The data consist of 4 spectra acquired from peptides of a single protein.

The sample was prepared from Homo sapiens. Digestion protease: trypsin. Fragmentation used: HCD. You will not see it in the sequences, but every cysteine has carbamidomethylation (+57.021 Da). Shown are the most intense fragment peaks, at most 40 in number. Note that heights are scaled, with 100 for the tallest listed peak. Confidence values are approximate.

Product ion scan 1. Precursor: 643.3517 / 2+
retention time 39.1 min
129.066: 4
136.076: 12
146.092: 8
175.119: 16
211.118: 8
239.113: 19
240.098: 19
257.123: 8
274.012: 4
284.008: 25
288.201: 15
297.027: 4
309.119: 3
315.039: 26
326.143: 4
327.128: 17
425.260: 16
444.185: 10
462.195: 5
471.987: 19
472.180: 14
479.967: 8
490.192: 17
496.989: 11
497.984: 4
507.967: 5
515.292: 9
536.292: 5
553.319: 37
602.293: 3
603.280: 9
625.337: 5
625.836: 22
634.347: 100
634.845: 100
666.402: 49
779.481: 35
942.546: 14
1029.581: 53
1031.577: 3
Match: QQSYLIQHLR
Match confidence: firm, 99%
Peak labels: 634.845 [precursor-NH3++], 634.347 [precursor-H2O++], 1029.581 [y8+], 666.402 [y5+], 553.319 [y4+], 779.481 [y6+], 240.098 [b2-NH3+], 239.113 [b2-H2O+], 490.192 [b4-NH3+], 327.128 [b3-NH3+], 425.260 [y3+], 175.119 [y1+], 288.201 [y2+], 942.546 [y7+], 136.076 [imm(Y)], 603.280 [b5-NH3+], 515.292 [y8++], 257.123 [b2+], 536.292 [y4-NH3+], 326.143 [b3-H2O+], 602.293 [b5-H2O+]

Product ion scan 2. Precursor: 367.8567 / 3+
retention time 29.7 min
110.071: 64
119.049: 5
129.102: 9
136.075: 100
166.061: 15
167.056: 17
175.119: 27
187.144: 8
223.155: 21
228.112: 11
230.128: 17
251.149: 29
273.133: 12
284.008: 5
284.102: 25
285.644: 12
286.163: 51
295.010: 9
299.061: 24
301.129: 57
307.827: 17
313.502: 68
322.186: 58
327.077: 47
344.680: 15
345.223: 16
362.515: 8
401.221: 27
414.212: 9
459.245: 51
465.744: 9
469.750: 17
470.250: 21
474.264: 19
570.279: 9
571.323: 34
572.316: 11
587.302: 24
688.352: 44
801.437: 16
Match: YHLTQHFR
Match confidence: firm, 99%
Peak labels: 136.075 [imm(Y)], 313.502 [y7+++], 110.071 [imm(H)], 322.186 [y2+], 301.129 [b2+], 459.245 [y3+], 688.352 [y5+], 251.149 [int HL], 175.119 [y1+], 401.221 [y6++], 587.302 [y4+], 223.155 [int HL-CO], 469.750 [y7++], 230.128 [y3++], 801.437 [y6+], 344.680 [y5++], 273.133 [a2+], 285.644 [y4-NH3++], 570.279 [y4-NH3+], 414.212 [b3+]

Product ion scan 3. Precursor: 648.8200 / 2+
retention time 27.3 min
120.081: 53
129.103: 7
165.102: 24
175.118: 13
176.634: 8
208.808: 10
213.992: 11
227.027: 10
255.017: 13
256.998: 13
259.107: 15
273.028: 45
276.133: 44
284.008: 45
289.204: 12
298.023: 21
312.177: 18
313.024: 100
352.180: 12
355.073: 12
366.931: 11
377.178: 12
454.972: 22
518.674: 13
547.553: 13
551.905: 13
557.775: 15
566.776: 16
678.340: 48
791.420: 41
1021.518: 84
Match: FQTELTQHHR
Match confidence: good, 90%
Peak labels: 1021.518 [y8+], 120.081 [imm(F)], 678.340 [y5+], 276.133 [b2+], 791.420 [y6+], 312.177 [y2+], 566.776 [y9-NH3++], 259.107 [b2-NH3+], 175.118 [y1+], 377.178 [b3+]

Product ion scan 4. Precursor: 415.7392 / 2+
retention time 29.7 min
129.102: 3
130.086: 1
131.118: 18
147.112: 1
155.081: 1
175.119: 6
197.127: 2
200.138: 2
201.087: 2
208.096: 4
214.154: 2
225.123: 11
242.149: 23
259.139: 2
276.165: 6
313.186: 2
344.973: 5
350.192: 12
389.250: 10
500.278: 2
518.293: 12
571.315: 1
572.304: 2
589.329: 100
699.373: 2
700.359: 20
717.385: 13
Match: LQAELTR
Match confidence: firm, 99%
Peak labels: 589.329 [y5+], 242.149 [b2+], 700.359 [y6-NH3+], 717.385 [y6+], 518.293 [y4+], 350.192 [y6-H2O++], 225.123 [b2-NH3+], 389.250 [y3+], 175.119 [y1+], 276.165 [y2+], 259.139 [y2-NH3+], 699.373 [y6-H2O+], 500.278 [y4-H2O+], 214.154 [a2+], 572.304 [y5-NH3+], 313.186 [b3+], 201.087 [int AE], 571.315 [y5-H2O+]

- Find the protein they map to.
  Zinc finger protein 546 (ZNF546, Q86UE3).

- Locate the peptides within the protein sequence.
  QQSYLIQHLR (228-237), FQTELTQHHR (620-629), YHLTQHFR (734-741), LQAELTR (760-766).

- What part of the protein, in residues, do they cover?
  Residue count: 35 covered of 836 total (4%).